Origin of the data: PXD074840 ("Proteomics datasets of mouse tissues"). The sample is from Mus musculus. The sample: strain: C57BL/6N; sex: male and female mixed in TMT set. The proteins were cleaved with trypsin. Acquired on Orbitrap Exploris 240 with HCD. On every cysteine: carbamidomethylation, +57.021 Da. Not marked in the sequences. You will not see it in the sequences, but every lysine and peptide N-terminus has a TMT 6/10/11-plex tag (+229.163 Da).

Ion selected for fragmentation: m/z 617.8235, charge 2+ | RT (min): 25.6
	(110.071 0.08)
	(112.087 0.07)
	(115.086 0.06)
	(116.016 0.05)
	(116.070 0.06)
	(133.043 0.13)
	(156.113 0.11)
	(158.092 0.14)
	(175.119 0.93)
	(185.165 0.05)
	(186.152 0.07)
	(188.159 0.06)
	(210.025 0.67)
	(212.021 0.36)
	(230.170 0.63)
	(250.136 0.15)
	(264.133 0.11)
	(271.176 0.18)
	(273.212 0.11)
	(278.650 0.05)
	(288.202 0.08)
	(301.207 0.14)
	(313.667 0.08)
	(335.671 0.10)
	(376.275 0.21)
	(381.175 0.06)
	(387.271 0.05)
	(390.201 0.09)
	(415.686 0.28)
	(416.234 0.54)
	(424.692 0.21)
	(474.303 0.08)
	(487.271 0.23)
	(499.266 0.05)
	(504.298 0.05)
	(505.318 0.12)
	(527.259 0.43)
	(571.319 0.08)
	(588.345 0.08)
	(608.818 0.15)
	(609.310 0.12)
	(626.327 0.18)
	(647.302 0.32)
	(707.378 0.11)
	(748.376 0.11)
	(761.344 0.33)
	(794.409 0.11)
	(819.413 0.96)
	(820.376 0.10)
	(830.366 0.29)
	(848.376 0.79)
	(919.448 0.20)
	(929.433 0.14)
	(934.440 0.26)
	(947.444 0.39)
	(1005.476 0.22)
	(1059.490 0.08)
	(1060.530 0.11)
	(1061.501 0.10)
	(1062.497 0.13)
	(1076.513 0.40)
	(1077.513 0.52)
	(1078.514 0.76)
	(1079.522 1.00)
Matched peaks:
m/z 112.087: imm R-NH3
m/z 133.043: imm C(cam)
m/z 158.092: y1-NH3
m/z 175.119: y1
m/z 230.170: cleaved tag
m/z 271.176: y2-NH3
m/z 273.212: a1
m/z 288.202: y2
m/z 301.207: b1
m/z 387.271: y3
m/z 416.234: b2
m/z 474.303: y4
m/z 487.271: b3
m/z 571.319: y5-NH3
m/z 588.345: y5
m/z 608.818: precursor-H2O++
m/z 609.310: precursor-NH3++
m/z 647.302: b4
m/z 748.376: y6
m/z 761.344: b5
m/z 819.413: y7
m/z 820.376: a6
m/z 830.366: b6-H2O
m/z 848.376: b6
m/z 919.448: a7
m/z 929.433: b7-H2O
m/z 934.440: y8
m/z 947.444: b7
m/z 1060.530: b8
Proposed peptides: {"AN(deam)ACNSVIR": "99%"}
Calculated monoisotopic mass: 1233.6339 Da; Precursor mass error: -1.1 ppm; Intensity explained: 52%; Backbone bonds with an ion: 8 of 8; Taxon: Mus musculus; Measured neutral mass: 1233.632 Da